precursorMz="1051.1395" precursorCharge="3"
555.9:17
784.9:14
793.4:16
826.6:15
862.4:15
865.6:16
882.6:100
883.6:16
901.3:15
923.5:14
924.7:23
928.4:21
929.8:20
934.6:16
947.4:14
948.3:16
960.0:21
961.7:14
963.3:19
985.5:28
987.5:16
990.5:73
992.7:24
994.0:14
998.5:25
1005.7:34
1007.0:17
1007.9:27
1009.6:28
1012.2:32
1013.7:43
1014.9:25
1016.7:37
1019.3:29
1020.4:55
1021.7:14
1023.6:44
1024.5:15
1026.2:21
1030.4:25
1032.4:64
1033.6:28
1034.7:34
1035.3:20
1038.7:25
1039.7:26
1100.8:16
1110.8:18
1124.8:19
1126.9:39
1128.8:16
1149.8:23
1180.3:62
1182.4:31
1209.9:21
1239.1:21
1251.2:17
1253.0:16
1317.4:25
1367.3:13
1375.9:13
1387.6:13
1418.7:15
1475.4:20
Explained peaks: y8 (882.6), y10++ +EV (555.9), y21++ (1182.4), y22++ +I (1239.1), b19++ (1021.7), b23++ (1253.0), b24++ +E (1317.4), y8 M+1 (883.6)
Possible sequences: {"ASSATEEIHENGEEEQSNVEVPHEVSEGK": "90%"}
Theoretical neutral mass: 3150.3861 Da
Error: +3.3 ppm
Share of listed intensity explained: 15%
Bonds covered: 6 of 28
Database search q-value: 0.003
Protein: Uncharacterized protein (SELMODRAFT_446268, D8SPZ7)
Taxon: Selaginella moellendorffii
Residues the ladder does not order: A1-E7, H9-V19, E20-V21, P22-H23, V25-K29

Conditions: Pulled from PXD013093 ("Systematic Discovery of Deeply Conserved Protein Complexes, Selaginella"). The sample analysed here came from Selaginella moellendorffii. Experimental condition: run type: fraction series; material: green tissue; extract: native protein extract, size exclusion chromatography; fraction: SEC fraction 03. Enzyme: trypsin. Instrument for these spectra: Orbitrap Fusion Lumos. The fragment scans are low resolution (about ±0.5 m/z).